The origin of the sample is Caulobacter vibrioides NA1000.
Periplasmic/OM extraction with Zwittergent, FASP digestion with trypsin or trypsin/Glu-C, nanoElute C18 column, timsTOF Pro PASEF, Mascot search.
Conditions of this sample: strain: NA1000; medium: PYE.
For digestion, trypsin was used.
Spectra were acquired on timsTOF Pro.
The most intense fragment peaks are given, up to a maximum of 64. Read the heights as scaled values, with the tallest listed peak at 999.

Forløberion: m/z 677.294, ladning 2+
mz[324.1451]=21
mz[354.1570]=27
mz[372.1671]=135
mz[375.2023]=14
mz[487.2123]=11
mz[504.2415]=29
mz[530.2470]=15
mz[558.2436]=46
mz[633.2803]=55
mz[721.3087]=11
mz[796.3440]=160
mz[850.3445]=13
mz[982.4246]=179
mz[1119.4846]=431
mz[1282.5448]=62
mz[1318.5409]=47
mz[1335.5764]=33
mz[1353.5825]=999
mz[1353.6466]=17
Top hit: AYHWYEEAER
Estimated confidence: secure
Lower-ranked matches: none
Molecular formula: C62H80N16O19; Monoisotopic mass: 1352.5786 Da; Protein's organism: Caulobacter vibrioides
Peak annotations: 324.1451 [internal-HW] | 354.1570 [b3-H2O] | 372.1671 [b3] | 375.2023 [y3] | 487.2123 [y4-NH3] | 504.2415 [y4] | 530.2470 [a4] | 558.2436 [b4] | 633.2803 [y5] | 721.3087 [b5] | 796.3440 [y6] | 850.3445 [b6] | 982.4246 [y7] | 1119.4846 [y8] | 1282.5448 [y9] | 1353.5825 [precursor]